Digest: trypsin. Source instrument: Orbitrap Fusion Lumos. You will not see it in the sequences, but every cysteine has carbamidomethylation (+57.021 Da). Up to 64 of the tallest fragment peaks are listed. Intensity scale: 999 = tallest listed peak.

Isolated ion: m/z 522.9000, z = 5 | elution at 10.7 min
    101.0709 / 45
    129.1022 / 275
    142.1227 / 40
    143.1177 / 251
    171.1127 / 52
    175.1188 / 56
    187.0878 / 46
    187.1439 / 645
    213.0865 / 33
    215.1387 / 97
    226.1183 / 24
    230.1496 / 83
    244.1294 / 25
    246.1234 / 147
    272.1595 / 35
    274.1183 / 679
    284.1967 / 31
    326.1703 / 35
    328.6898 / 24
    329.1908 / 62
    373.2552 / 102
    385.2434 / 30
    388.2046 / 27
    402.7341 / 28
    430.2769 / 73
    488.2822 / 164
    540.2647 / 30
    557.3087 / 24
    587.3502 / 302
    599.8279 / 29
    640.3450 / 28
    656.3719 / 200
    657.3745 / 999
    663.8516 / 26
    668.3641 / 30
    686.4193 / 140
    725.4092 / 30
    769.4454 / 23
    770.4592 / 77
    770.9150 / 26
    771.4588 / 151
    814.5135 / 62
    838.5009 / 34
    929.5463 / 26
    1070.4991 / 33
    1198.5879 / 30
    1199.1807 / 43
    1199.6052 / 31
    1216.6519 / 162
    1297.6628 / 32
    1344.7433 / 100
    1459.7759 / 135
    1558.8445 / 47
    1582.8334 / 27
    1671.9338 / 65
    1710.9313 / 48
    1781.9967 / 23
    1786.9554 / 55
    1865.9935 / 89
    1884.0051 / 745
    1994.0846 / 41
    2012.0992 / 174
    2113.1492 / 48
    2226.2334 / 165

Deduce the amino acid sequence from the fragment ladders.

Converting the precursor at m/z 522.9000 (5+) to neutral mass gives 2609.464 Da.

For the y series, read from the C-terminus and start from water plus a proton (19.018):
y1 175.1188: +156.1010 = R
y3 373.2552: +198.1364 = tentatively V + V
y4 488.2822: +115.0270 = D
y5 587.3502: +99.0680 = V
y6 686.4193: +99.0691 = V
y7 814.5135: +128.0942 = K
y8 929.5463: +115.0328 = D
y 1216.6519: +287.1056 = a gap that this step does not resolve
y 1344.7433: +128.0914 = K
y 1459.7759: +115.0326 = D
y 1558.8445: +99.0686 = V
y 1671.9338: +113.0893 = L/I
y 1786.9554: +115.0216 = D
y 1884.0051: +97.0497 = P
y 2012.0992: +128.0941 = K
y 2113.1492: +101.0500 = T
y 2226.2334: +113.0842 = L/I
From: last y ion; to: whole peptide (MH+); difference: 384.24 = a gap that this step does not resolve

b ladder, starting at 1.007 for a proton, read from the N-terminus:
b2 215.1387: +214.1314 = possibly L/I + T
b3 272.1595: +57.0208 = G
b4 385.2434: +113.0839 = L/I

Partial sequence: (214.1314 Da)GLLTKPDLVDK(287.1056 Da)DKVVD(198.1364 Da)R. Read L as L or I.

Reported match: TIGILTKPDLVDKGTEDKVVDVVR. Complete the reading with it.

The gap of 214.1314 is TI, calculated 214.132.
The gap of 287.1056 is GTE, calculated 287.112.
The gap of 198.1364 is VV, calculated 198.137.
Calculated mass 2609.464 Da; observed 2609.464 Da.

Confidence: high
Peak labels:
* 175.1188 = y(1)
* 373.2552 = y(3)
* 488.2822 = y(4)
* 587.3502 = y(5)
* 686.4193 = y(6)
* 814.5135 = y(7)
* 929.5463 = y(8)
* 1216.6519 = y(11)
* 1344.7433 = y(12)
* 1459.7759 = y(13)
* 1558.8445 = y(14)
* 1671.9338 = y(15)
* 1786.9554 = y(16)
* 1884.0051 = y(17)
* 2012.0992 = y(18)
* 2113.1492 = y(19)
* 2226.2334 = y(20)
* 215.1387 = b(2)
* 272.1595 = b(3)
* 385.2434 = b(4)
* 599.8279 = y(11)-H2O²⁺
* 770.9150 = y(14)-H2O²⁺
* 1865.9935 = y(17)-H2O
* 1994.0846 = y(18)-H2O
* 187.1439 = a(2)
* 143.1177 = internal-IG-CO
* 171.1127 = internal-IG
* 213.0865 = internal-PD
* 230.1496 = internal-TK
* 244.1294 = internal-DK
* 284.1967 = internal-IGI
* 326.1703 = internal-PDL
* 540.2647 = internal-PDLVD
* 668.3641 = internal-PDLVDK